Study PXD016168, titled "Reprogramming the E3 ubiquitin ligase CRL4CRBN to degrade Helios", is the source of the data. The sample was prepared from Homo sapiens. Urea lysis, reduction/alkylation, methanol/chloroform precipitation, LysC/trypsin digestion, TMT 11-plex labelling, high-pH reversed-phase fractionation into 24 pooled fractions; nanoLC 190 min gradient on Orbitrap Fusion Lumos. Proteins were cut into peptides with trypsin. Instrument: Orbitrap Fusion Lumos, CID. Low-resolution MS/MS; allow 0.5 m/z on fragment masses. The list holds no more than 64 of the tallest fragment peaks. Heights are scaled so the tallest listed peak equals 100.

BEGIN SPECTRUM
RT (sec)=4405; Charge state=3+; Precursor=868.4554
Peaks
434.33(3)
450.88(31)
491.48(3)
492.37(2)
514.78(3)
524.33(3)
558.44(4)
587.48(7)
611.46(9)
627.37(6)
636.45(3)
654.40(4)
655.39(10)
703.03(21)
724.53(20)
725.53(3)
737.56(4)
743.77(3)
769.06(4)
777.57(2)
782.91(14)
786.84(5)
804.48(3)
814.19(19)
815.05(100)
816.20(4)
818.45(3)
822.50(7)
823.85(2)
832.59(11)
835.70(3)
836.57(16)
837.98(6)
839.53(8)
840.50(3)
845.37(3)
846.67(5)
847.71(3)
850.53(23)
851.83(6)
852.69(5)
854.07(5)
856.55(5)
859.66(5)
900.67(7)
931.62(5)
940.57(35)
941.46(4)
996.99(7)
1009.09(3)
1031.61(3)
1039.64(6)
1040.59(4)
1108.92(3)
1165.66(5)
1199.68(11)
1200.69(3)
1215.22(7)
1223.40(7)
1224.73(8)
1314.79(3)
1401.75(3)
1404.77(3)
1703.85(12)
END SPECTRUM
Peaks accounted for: y4 524.33 | y5 +S 611.46 | y6 +I 724.53 | y7 +D 839.53 | y8 +T 940.57 | y9 +V 1039.64 | y10 +C[Carbamidomethyl] 1199.68 | y11 +N[Deamidated] 1314.79 | y12 +S 1401.75 | y16 1703.85 | y19^2+ +PTD 1009.09 | b1 +[TMT6plex]-K[TMT6plex] 587.48 | b4 +PTD 900.67 | b4^2+ 450.88 | b7^2+ +GAS 558.44 | b10 +SSN[Deamidated] 1404.77 | b10^2+ 703.03 | b11^2+ +C[Carbamidomethyl] 782.91 | b12^2+ +V 832.59 | b15^2+ +TDI 996.99 | b18^2+ +SHL 1165.66 | b19^2+ +V 1215.22 | y7-NH3 822.50 | y15-H2O^2+ 815.05 | b16-H2O^2+ 1031.61 | y6 iso1 725.53 | y7 iso1 840.50 | y8 iso1 941.46 | y10 iso1 1200.69
What it could be:
#1 [TMT6plex]-K[TMT6plex]PTDGASSSN[Deamidated]C[Carbamidomethyl]VTDISHLVR | very high
Formula: C103[13C]8H185N29[15N]2O38S
Mass error: +0.7 ppm
Explained intensity: 64%
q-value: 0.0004
Protein: Nuclear autoantigenic sperm protein (NASP, P49321)
Location: 698-717
Taxon: Homo sapiens